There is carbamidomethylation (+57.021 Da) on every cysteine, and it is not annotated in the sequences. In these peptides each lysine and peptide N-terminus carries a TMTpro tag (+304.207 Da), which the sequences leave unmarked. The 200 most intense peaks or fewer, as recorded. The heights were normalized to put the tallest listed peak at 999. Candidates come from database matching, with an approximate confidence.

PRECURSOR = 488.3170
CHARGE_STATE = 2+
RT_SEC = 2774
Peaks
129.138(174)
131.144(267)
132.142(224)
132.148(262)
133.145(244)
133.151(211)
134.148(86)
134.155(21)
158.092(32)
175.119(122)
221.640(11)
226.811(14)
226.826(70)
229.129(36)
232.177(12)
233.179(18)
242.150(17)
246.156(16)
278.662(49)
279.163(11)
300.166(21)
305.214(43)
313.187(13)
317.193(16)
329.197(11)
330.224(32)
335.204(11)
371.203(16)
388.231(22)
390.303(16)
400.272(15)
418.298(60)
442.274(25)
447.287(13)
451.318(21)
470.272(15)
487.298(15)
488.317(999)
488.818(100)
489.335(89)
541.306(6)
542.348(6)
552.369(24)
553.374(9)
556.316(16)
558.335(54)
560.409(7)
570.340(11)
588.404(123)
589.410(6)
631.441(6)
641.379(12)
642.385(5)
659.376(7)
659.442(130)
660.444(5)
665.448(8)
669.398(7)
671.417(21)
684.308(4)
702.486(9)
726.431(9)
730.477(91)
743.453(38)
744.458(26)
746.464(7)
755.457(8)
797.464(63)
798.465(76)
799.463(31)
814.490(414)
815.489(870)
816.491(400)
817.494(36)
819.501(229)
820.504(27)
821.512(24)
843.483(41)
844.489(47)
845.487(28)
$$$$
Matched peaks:
175.119,y1
246.156,y2
317.193,y3
388.231,y4
558.335,y6
418.298,b1
588.404,b3
659.442,b4
730.477,b5
158.092,y1-NH3
229.129,y2-NH3
300.166,y3-NH3
371.203,y4-NH3
470.272,y5-NH3
541.306,y6-NH3
390.303,a1
560.409,a3
631.441,a4
702.486,a5
488.317,p^2
242.150,AVA internal
313.187,AVAA internal
305.214,whole tag
129.138,reporter ion
131.144,reporter ion
132.142,reporter ion
132.148,reporter ion
133.145,reporter ion
133.151,reporter ion
134.148,reporter ion
134.155,reporter ion
488.818,p^2 13C
589.410,b3 13C
660.444,b4 13C
Call: LAVAAAR
Reliability: 99%
Theoretical neutral mass: 974.6198 Da | Cleavages seen: 5 of 6 | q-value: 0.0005 | Measured neutral mass: 974.619 Da

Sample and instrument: The protease used was trypsin. The mass spectrometer was Orbitrap Fusion Lumos.